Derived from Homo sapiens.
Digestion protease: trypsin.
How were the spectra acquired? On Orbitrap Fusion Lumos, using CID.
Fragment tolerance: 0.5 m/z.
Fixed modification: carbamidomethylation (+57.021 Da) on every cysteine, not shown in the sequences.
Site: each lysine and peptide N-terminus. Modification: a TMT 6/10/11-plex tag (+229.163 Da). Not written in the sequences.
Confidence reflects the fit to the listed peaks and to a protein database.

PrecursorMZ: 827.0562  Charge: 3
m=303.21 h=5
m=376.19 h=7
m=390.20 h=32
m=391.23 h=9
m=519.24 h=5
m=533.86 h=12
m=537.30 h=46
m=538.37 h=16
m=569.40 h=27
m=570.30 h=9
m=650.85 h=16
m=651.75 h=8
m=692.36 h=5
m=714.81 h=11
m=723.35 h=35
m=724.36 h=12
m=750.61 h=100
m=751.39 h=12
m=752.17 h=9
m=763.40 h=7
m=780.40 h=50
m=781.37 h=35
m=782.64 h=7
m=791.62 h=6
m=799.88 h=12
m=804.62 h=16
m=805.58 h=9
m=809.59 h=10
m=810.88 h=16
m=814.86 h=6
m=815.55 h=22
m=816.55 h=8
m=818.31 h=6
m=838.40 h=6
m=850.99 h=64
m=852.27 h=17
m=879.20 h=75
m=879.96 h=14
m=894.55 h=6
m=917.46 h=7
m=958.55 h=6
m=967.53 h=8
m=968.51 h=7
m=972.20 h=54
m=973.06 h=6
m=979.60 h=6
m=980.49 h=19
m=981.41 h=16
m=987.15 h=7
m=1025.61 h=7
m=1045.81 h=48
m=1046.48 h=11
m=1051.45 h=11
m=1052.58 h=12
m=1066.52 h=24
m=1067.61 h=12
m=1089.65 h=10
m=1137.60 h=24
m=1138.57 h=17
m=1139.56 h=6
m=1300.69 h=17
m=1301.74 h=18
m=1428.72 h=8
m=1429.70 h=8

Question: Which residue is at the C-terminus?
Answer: Arginine, R.

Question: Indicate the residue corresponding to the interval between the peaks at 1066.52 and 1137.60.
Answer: Gap: 71.08 | Match: alanine (A) | Residue mass: 71.04

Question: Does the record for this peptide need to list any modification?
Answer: None.

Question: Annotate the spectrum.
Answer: 303.21 = y2 +QR | 390.20 = y3 +S | 537.30 = y4 +F | 723.35 = y5 +W | 780.40 = y6 +G | 980.49 = y8 +EA | 1051.45 = y9 +A | 838.40 = b5 | 967.53 = b6 +E | 1066.52 = b7 +V | 533.86 = b7²⁺ | 1137.60 = b8 +A | 569.40 = b8²⁺ | 1300.69 = b9 +Y | 650.85 = b9²⁺ | 1428.72 = b10 +Q | 714.81 = b10²⁺ | 750.61 = b11²⁺ +A | 814.86 = b12²⁺ +E | 879.20 = b14²⁺ +AG | 972.20 = b15²⁺ +W | 1045.81 = b16²⁺ +F | 519.24 = y4-H2O | 763.40 = y6-NH3 | 391.23 = y3 M+1 | 538.37 = y4 M+1 | 724.36 = y5 M+1 | 1067.61 = b7 M+1 | 1138.57 = b8 M+1 | 1429.70 = b10 M+1

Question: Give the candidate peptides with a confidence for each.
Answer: DGCLYEVAYQAEAGWFSQR [99%]

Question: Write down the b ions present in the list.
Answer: b5, b6, b7, b8, b9, b10, b11, b12, b14, b15 and b16.

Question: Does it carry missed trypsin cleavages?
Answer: Zero missed sites.

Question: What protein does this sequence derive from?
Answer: Nuclear pore complex protein Nup155 (NUP155, O75694), residues 232 to 250.

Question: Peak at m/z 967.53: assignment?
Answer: The peak at m/z 967.53 is assigned to b6, which represents the first 6 residues (DGCLYE), charge 1+.